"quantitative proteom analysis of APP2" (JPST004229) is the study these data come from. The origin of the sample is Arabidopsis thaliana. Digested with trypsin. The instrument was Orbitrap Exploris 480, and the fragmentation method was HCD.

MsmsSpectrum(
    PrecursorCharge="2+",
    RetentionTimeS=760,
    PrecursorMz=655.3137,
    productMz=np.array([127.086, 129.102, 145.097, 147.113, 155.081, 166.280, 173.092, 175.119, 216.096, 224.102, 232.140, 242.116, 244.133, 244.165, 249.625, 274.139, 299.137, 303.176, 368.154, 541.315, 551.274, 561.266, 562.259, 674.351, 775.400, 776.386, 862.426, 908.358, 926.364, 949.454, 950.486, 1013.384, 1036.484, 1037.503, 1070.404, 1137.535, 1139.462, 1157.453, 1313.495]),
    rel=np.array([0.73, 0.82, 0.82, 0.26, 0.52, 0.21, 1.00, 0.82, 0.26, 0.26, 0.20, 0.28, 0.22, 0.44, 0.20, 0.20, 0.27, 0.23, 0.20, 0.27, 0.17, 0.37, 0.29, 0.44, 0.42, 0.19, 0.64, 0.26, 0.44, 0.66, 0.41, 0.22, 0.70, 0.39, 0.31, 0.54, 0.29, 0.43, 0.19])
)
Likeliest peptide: TATSSSTIEEQR
Estimated probability: 0.99
Not ruled out: none
Elemental formula: C51H88N16O24
Intensity explained: 47%
Backbone bonds with an ion: 9 of 11
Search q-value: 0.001
Measured neutral mass: 1308.613 Da
Termini: one end was not made by the enzyme
Stretches of unproven order: T1-A2
Fragment assignments:
y1 175.119
y2 303.176
y4 561.266
y5 674.351
y6 775.400
y7 862.426
y8 949.454
y9 1036.484
y10 1137.535
b2 173.092
b3 274.139
b2-H2O 155.081
a2 145.097